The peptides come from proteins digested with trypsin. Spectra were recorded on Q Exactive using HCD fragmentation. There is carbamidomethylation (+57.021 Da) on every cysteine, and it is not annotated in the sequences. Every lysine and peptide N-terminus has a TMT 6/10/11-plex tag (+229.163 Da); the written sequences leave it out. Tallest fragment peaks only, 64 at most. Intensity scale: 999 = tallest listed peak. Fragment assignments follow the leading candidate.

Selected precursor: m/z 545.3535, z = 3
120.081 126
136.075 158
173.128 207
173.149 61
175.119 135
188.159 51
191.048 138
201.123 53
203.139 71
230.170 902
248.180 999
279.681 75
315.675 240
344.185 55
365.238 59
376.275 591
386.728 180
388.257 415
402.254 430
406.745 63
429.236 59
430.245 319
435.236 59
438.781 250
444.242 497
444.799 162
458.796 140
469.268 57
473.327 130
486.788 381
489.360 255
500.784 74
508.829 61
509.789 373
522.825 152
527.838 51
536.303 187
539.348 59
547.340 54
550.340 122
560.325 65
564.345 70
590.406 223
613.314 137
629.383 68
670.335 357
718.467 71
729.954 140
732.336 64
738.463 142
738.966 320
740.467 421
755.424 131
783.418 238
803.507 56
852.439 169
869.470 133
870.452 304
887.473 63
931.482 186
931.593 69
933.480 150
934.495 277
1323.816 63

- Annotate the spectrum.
  - 230.170: whole tag
- 376.275: y1
- 402.254: b3²⁺
- 458.796: b4²⁺
- 489.360: y2
- 522.825: b5²⁺
- 539.348: precursor-H2O³⁺
- 564.345: b6-H2O²⁺
- 590.406: y3
- 718.467: y4
- 803.507: b3

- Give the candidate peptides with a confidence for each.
  KSEIQTLK (prob. 0.99)

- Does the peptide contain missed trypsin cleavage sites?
  1, on the C-terminal side of K1.